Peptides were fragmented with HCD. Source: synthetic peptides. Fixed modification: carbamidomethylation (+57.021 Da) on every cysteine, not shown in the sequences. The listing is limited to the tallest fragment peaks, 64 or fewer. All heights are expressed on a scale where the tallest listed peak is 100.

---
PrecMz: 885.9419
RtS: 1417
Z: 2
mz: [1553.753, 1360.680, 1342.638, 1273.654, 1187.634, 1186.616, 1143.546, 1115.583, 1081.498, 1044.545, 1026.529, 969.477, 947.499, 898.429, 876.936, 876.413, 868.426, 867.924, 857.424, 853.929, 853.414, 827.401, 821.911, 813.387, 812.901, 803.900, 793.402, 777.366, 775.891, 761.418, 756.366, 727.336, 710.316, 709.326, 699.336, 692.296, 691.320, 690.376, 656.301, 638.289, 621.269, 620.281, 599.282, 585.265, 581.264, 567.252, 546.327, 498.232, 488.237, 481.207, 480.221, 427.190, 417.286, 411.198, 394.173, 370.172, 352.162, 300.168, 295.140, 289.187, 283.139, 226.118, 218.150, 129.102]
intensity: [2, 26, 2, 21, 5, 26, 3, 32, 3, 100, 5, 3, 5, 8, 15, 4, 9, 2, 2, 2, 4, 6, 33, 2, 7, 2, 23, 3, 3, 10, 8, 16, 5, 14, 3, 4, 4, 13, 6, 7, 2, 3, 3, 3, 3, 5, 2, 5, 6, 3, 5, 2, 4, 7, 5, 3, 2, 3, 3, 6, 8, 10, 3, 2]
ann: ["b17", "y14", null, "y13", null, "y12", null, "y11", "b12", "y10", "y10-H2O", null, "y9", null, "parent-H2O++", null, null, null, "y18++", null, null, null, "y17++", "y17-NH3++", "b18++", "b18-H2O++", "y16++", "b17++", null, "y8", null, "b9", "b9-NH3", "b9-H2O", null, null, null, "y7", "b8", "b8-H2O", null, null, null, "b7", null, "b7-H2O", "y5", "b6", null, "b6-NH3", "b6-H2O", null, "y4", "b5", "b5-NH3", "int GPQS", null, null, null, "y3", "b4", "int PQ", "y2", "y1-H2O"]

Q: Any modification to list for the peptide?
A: No reportable modification.

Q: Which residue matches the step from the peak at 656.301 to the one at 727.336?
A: The difference is 71.035, which corresponds to alanine (A), residue mass 71.037.

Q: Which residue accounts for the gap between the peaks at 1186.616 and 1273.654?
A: Subtraction gives 87.038, which matches the residue mass of serine (S) (87.032).

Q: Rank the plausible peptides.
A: GAGPQSSAAPWAGSEKAAK - 0.99